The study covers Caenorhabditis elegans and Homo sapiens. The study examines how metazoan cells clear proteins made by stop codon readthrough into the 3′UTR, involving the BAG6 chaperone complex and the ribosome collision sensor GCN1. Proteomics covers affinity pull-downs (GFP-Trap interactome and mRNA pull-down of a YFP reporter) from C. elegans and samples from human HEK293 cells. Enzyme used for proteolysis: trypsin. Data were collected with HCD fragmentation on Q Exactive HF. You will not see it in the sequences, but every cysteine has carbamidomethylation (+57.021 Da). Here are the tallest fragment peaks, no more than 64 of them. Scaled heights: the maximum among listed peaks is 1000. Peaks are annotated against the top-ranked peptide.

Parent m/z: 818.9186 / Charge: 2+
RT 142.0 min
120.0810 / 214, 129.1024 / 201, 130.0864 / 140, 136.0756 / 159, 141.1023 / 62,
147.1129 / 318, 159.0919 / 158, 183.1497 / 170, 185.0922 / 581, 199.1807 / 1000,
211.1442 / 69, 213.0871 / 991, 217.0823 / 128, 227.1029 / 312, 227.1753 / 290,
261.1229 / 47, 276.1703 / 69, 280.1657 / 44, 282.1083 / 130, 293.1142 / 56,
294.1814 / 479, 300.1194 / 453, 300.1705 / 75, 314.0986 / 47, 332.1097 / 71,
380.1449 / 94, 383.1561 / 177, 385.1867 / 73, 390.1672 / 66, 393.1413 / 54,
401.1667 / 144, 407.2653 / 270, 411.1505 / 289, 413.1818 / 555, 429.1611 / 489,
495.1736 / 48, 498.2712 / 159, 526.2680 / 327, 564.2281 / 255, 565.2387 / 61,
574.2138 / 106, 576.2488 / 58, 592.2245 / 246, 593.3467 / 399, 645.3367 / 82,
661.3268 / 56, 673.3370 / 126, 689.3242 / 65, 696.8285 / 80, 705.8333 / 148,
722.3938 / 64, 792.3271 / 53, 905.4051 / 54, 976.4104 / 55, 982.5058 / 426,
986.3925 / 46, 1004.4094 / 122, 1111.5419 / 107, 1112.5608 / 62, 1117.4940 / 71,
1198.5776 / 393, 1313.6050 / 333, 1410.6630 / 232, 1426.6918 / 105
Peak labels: F immonium (120.0810), y1-H2O (129.1024), y1-NH3 (130.0864), Y immonium (136.0756), y1 (147.1129), W immonium (159.0919), internal LP-CO (183.1497), internal PD-CO (185.0922), a2 (199.1807), internal LP (211.1442), internal PD (213.0871), internal SE (217.0823), internal PE (227.1029), b2 (227.1753), internal YP (261.1229), y2-H2O (276.1703), internal PDS-H2O (282.1083), internal EY (293.1142), y2 (294.1814), internal PDS (300.1194), internal WL (300.1705), internal DSE-H2O (314.0986), internal DSE (332.1097), internal SEY (380.1449), internal EYP (390.1672), y3 (407.2653), internal PEW (413.1818), internal PDSE (429.1611), internal DSEY (495.1736), internal PEWL (526.2680), internal YPEW (576.2488), internal PDSEY (592.2245), y4 (593.3467), internal PEWLF (673.3370), y11-H2O++ (696.8285), y11++ (705.8333), y5 (722.3938), y7 (982.5058), y8 (1111.5419), y9 (1198.5776), y10 (1313.6050), y11 (1410.6630)
Best hit: ILPDSEYPEWLFK
P(correct): 0.99
Competing matches: n/a
Modified residues: none; Share of listed intensity explained: 83%; Backbone bonds with an ion: 10 of 12; Organism: Caenorhabditis elegans